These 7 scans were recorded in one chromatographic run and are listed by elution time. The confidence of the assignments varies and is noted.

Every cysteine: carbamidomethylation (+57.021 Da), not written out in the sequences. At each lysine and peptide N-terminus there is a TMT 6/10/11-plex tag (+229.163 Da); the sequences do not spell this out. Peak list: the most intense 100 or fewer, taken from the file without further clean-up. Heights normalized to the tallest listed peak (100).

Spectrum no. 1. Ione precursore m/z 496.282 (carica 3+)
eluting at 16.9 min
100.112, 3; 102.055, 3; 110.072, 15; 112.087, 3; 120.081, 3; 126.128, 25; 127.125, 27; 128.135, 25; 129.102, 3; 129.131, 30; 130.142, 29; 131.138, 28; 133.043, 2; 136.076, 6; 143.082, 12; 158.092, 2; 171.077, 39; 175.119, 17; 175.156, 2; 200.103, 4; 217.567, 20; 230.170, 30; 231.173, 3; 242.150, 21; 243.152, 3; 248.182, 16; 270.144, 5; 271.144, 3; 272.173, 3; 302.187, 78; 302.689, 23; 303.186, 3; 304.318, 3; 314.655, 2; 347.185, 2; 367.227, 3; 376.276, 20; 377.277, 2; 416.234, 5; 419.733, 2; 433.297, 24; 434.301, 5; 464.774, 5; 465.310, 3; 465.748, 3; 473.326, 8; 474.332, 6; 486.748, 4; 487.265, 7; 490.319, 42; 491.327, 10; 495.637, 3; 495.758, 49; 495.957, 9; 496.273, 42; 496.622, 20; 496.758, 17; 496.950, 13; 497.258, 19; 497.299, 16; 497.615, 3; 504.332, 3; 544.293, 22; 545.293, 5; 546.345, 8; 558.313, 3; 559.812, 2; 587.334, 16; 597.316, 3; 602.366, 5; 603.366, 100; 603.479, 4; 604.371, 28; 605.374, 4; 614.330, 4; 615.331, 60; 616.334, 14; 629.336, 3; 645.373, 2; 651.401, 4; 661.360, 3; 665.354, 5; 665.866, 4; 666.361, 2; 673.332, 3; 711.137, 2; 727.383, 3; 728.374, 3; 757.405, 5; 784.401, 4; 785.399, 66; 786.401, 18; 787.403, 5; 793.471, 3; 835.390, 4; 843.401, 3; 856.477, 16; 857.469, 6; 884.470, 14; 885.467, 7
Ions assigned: y1 at 376.276, y2 at 433.297, y3 at 490.319, y4 at 603.366, y4++ at 302.187, b2 at 416.234, b4 at 544.293, b5 at 615.331, b6 at 728.374, b7 at 785.399, b8 at 884.470, b5-H2O at 597.316, a5 at 587.334, a7 at 757.405, a8 at 856.477, int P(ox)G-CO at 143.082, int P(ox)G at 171.077, int AGA at 200.103, int P(ox)GV at 270.144, imm E at 102.055, tag ion at 230.170, reporter at 126.128, reporter at 127.125, reporter at 128.135, reporter at 129.131, reporter at 130.142, reporter at 131.138, tag ion iso1 at 231.173, y4++ iso1 at 302.689, y1 iso1 at 377.277, y2 iso1 at 434.301, y3 iso1 at 491.327, b4 iso1 at 545.293, y4 iso1 at 604.371, y4 iso2 at 605.374, b5 iso1 at 616.334, b7 iso1 at 786.401, b7 iso2 at 787.403, b8 iso1 at 885.467
Matches:
1) GEAGAP(ox)GVP(ox)GGK [90%]
Formula: C58[13C]8H109N15[15N]2O21
Order not fixed by the main ion series: G1-E2, A3-G4

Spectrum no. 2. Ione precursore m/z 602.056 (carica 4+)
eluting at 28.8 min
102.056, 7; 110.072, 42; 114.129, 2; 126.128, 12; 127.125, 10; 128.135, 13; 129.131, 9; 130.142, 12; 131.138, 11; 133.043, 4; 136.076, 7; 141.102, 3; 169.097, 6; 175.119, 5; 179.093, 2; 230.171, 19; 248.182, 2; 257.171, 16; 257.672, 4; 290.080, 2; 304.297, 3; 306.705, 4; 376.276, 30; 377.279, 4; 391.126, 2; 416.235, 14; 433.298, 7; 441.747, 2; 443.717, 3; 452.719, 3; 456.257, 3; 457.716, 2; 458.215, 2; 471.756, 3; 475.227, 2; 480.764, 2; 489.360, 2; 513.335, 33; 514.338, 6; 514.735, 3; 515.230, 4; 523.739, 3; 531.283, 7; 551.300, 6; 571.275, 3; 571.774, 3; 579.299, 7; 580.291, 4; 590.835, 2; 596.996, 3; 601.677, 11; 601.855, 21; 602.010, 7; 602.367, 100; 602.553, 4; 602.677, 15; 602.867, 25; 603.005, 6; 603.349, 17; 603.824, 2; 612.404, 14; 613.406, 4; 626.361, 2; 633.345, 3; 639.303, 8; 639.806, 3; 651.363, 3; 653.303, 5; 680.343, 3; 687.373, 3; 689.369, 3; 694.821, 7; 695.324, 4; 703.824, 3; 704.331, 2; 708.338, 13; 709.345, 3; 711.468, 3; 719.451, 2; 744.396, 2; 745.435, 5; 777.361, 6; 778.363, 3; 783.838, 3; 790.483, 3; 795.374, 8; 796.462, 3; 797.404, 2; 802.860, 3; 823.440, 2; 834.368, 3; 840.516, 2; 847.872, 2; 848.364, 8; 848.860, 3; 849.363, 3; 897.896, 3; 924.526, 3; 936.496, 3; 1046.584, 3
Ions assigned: -
Matches: unidentified

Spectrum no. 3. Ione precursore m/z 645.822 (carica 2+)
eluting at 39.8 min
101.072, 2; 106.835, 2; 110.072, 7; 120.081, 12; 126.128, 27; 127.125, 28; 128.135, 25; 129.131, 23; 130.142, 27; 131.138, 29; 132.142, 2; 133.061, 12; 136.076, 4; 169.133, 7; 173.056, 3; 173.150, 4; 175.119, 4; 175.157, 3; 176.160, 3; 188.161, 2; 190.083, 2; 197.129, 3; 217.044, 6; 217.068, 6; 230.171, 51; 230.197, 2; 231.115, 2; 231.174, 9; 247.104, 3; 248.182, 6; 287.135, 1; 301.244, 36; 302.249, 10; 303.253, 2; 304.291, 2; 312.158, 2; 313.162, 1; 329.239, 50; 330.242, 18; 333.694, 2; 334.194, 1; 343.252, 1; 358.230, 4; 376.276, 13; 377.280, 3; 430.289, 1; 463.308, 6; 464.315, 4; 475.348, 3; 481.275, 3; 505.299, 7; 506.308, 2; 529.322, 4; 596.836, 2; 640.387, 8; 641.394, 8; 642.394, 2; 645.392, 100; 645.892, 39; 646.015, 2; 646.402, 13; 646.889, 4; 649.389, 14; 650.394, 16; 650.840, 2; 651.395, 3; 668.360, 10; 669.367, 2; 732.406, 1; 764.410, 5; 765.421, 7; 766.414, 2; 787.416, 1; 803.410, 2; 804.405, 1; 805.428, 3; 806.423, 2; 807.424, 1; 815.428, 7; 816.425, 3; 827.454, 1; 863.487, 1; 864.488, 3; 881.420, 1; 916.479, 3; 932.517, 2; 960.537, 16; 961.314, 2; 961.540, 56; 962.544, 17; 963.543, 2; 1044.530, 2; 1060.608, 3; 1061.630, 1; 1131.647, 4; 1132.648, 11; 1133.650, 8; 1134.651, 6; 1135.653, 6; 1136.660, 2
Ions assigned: y1 at 133.061, y2 at 190.083, y3 at 247.104, b1 at 358.230, b2 at 505.299, b3 at 668.360, b4 at 815.428, b5 at 916.479, b6 at 1044.530, y2-NH3 at 173.056, imm Q at 101.072, imm F at 120.081, imm Y at 136.076, tag ion at 230.171, reporter at 126.128, reporter at 127.125, reporter at 128.135, reporter at 129.131, reporter at 130.142, reporter at 131.138, reporter iso1 at 132.142, tag ion iso1 at 231.174, b3 iso1 at 669.367, b4 iso1 at 816.425
Matches:
1) QFYFTQGGN [90%]
Formula: C57[13C]4H84N13[15N]O17
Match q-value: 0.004
Order not fixed by the main ion series: none

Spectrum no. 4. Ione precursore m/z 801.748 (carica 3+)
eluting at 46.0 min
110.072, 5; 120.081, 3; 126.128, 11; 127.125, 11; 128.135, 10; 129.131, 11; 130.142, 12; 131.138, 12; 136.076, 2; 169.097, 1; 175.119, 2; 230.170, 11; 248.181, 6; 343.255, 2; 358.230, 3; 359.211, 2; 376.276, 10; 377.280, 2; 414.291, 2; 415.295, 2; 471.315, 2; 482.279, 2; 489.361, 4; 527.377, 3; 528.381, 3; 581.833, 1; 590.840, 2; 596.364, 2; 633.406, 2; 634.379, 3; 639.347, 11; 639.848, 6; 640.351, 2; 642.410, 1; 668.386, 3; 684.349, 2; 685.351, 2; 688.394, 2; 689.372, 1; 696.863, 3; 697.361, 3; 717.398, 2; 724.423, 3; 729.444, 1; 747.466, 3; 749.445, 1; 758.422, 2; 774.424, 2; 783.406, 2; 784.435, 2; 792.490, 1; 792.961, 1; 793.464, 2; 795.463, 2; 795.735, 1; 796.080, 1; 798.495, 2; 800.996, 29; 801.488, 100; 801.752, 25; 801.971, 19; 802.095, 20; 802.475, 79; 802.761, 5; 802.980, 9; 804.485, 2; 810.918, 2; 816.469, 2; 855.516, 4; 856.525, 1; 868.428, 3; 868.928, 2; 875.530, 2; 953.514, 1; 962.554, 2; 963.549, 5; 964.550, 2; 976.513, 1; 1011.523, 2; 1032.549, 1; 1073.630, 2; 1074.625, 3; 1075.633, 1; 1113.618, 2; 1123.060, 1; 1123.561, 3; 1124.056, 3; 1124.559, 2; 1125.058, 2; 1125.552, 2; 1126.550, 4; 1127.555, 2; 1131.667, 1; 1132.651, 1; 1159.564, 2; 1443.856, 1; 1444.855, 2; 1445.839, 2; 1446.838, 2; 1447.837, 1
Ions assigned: y1 at 376.276, y3 at 668.386, y4 at 783.406, y6 at 1011.523, y7 at 1126.550, b8++ at 581.833, b9++ at 639.347, b10++ at 696.863, b12++ at 810.918, b13++ at 868.428, b4-NH3 at 717.398, b7-NH3 at 1032.549, parent-H2O+++ at 795.735, parent-NH3+++ at 796.080, parent+++ at 801.752, imm F at 120.081, imm Y at 136.076, tag ion at 230.170, reporter at 126.128, reporter at 127.125, reporter at 128.135, reporter at 129.131, reporter at 130.142, reporter at 131.138, y1 iso1 at 377.280, b9++ iso1 at 639.848, b9++ iso2 at 640.351, b10++ iso1 at 697.361, b13++ iso1 at 868.928, y7 iso1 at 1127.555
Matches:
1) FSNRPFALN(deam)DLDDYEK [80%]
2) none of these [20%]

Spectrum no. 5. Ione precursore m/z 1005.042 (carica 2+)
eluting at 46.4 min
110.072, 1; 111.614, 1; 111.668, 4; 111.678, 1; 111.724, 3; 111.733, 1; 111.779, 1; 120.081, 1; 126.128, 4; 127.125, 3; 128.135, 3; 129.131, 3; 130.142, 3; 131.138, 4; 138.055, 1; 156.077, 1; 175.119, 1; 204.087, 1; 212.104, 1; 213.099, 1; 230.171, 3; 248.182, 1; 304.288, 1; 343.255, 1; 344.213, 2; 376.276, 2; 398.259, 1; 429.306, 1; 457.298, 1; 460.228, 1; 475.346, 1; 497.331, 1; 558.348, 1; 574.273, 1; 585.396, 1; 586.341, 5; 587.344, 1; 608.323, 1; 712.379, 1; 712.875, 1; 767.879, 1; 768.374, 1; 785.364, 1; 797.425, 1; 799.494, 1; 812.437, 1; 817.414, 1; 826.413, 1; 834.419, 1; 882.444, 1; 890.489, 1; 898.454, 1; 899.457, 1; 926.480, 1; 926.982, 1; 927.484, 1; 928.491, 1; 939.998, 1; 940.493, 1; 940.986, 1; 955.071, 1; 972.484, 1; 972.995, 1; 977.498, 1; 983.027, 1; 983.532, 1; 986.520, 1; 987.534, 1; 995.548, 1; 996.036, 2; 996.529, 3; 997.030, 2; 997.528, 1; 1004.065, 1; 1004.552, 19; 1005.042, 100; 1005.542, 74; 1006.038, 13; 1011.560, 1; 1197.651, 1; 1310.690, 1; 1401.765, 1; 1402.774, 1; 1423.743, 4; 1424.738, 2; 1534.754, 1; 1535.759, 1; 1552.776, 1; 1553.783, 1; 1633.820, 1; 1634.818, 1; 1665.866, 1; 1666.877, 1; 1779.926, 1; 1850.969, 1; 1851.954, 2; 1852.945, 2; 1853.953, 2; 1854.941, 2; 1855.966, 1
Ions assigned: y1 at 376.276, y2 at 475.346, y8 at 1011.560, y9 at 1197.651, y11 at 1423.743, y11++ at 712.379, y12 at 1552.776, y13 at 1665.866, b1 at 344.213, b2 at 457.298, b3 at 586.341, b5 at 812.437, b12 at 1534.754, b13 at 1633.820, y12-H2O++ at 767.879, a2 at 429.306, a3 at 558.348, parent-H2O++ at 996.036, parent-NH3++ at 996.529, parent++ at 1005.042, tag ion at 230.171, reporter at 126.128, reporter at 127.125, reporter at 128.135, reporter at 129.131, reporter at 130.142, reporter at 131.138, b3 iso1 at 587.344, y11++ iso1 at 712.875, y12-H2O++ iso1 at 768.374, parent-NH3++ iso1 at 997.030, parent-NH3++ iso2 at 997.528, parent++ iso1 at 1005.542, parent++ iso2 at 1006.038, y11 iso1 at 1424.738, b12 iso1 at 1535.759, y12 iso1 at 1553.783, b13 iso1 at 1634.818, y13 iso1 at 1666.877
Matches:
1) NLEPEWAAAATEVK plus a sodium ion in place of a proton (+21.982 Da), site not determined [90%]

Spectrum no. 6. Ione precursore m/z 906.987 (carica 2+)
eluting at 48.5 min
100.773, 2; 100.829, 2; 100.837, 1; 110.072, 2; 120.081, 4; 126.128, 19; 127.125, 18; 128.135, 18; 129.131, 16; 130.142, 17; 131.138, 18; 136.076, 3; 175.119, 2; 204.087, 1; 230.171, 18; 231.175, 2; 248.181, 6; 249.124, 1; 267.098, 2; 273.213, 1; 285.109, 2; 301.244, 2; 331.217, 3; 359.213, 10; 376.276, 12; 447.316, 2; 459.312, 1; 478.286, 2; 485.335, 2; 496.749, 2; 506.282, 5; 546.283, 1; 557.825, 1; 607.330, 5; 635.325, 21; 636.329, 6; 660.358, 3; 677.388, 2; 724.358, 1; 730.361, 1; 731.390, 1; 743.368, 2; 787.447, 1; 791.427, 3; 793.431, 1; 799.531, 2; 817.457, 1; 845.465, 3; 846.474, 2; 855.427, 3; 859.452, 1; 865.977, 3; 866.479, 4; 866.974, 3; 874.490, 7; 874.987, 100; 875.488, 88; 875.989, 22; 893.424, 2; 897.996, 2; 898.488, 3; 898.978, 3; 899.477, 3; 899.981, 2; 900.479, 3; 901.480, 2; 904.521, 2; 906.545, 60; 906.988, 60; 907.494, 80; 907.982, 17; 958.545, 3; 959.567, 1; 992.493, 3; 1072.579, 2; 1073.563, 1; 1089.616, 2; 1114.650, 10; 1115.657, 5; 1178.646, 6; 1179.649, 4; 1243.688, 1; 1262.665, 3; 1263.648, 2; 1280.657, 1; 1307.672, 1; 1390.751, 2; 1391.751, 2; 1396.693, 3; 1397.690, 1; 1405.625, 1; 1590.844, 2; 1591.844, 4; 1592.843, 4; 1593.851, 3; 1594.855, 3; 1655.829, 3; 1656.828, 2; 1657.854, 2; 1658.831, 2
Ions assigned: y1 at 376.276, y4 at 855.427, y7 at 1178.646, y8 at 1307.672, b1 at 359.213, b2 at 506.282, b3 at 635.325, b5 at 845.465, b6 at 958.545, b7 at 1072.579, y2-CH4SO at 459.312, y3-NH3 at 724.358, y4-CH4SO at 791.427, y7-CH4SO at 1114.650, y8-CH4SO at 1243.688, y9-CH4SO at 1390.751, a1 at 331.217, a2 at 478.286, a3 at 607.330, parent-CH4SO++ at 874.987, parent-H2O++ at 897.996, parent-NH3++ at 898.488, parent++ at 906.988, imm F at 120.081, tag ion at 230.171, reporter at 126.128, reporter at 127.125, reporter at 128.135, reporter at 129.131, reporter at 130.142, reporter at 131.138, tag ion iso1 at 231.175, b3 iso1 at 636.329, b5 iso1 at 846.474, parent-CH4SO++ iso1 at 875.488, parent-CH4SO++ iso2 at 875.989, parent++ iso1 at 907.494, y7-CH4SO iso1 at 1115.657, y7 iso1 at 1179.649, y9-CH4SO iso1 at 1391.751
Matches:
1) EFEPLLNW(diox)M(ox)K [90%]
Formula: C78[13C]8H131N15[15N]2O23S
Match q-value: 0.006
Order not fixed by the main ion series: P4-L5, W8-M9

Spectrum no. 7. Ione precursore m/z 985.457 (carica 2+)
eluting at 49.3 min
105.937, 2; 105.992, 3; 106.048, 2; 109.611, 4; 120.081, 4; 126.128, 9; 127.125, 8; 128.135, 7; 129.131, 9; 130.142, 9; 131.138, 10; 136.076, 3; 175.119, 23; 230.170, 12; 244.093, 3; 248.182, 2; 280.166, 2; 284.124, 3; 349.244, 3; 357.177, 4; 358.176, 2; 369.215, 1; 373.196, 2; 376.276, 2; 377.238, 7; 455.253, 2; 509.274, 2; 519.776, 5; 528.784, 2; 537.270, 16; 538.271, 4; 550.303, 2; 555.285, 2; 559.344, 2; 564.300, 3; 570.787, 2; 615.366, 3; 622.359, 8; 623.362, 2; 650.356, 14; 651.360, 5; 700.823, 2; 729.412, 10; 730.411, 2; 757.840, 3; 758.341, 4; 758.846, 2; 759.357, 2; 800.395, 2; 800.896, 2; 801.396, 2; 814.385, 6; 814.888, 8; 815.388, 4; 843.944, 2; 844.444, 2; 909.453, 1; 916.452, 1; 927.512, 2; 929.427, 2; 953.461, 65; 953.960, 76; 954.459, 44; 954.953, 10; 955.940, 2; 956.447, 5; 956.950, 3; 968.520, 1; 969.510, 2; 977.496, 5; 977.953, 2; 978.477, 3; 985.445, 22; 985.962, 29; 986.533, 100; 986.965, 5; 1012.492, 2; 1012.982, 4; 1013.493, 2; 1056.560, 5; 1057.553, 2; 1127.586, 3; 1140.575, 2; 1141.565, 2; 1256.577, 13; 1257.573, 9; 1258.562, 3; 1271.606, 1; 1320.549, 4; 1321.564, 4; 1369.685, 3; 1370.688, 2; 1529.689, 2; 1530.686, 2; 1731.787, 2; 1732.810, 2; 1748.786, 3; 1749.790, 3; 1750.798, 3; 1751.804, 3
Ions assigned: y1 at 175.119, y10 at 1320.549, b1 at 377.238, b2 at 537.270, b3 at 650.356, b6 at 977.496, b7 at 1140.575, b8 at 1271.606, y12-CH4SO at 1529.689, a1 at 349.244, a2 at 509.274, a3 at 622.359, parent-CH4SO++ at 953.461, imm F at 120.081, imm Y at 136.076, tag ion at 230.170, reporter at 126.128, reporter at 127.125, reporter at 128.135, reporter at 129.131, reporter at 130.142, reporter at 131.138, b2 iso1 at 538.271, a3 iso1 at 623.362, b3 iso1 at 651.360, parent-CH4SO++ iso1 at 953.960, parent-CH4SO++ iso2 at 954.459, parent-CH4SO++ iso3 at 954.953, y12-CH4SO iso1 at 1530.686
Matches:
1) FCIPTEYMM(ox)YVDR [90%]
2) FCIPTEYM(ox)MYVDR [10%]
The doubt is over which residue is modified.
Formula: C85[13C]4H133N18[15N]O25S3
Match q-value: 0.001
Order not fixed by the main ion series: P4-E6, M9-D12

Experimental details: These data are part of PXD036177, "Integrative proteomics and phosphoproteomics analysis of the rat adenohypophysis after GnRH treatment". In terms of species, the sample is from Rattus norvegicus. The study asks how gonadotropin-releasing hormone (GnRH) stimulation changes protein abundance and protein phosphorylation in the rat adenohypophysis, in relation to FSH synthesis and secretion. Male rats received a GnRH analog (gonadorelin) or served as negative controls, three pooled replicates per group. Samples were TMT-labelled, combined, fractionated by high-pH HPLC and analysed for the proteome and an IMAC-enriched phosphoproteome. Sample conditions: material: adenohypophysis; multiplexed conditions: negative control and GnRH (gonadorelin) treated. Protease for the digest: trypsin. Instrument and fragmentation method: Q Exactive HF, HCD.